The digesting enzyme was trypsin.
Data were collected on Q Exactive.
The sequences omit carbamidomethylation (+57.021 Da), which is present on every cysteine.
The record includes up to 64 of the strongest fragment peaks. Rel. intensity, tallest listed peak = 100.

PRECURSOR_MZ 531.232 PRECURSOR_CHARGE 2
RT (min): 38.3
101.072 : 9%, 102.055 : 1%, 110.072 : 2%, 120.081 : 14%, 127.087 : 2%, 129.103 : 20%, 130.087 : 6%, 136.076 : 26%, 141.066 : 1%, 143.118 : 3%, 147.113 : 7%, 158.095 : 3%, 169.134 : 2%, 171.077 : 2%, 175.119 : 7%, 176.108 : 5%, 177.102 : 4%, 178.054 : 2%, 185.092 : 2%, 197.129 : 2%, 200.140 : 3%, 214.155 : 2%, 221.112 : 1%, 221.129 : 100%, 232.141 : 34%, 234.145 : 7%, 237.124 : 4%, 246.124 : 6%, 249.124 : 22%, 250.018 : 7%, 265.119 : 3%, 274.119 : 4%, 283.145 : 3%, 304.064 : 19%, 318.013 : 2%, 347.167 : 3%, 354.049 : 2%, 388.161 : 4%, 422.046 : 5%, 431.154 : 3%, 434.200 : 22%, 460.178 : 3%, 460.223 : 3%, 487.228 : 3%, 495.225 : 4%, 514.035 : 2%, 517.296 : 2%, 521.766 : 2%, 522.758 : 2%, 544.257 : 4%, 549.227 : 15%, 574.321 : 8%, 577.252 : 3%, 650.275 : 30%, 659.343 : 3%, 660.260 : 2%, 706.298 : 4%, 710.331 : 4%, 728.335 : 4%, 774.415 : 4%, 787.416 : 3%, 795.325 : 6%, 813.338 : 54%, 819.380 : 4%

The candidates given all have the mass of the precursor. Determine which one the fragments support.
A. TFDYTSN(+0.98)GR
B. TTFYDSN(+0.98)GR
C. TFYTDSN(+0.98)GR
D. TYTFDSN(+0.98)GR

Best fit: C
Number of matched b and y ions: 6 for A, 5 for B, 8 for C and 6 for D.

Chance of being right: 99%
Fragment assignments: 175.12 -> y1 | 232.14 -> y2 | 347.17 -> y3 | 434.20 -> y4 | 549.23 -> y5 | 650.28 -> y6 | 813.34 -> y7 | 249.12 -> b2 | 158.10 -> y1-NH3 | 795.33 -> y7-H2O | 495.23 -> b4-H2O | 221.13 -> a2 | 237.12 -> YT-CO internal | 265.12 -> YT internal | 120.08 -> immonium F | 136.08 -> immonium Y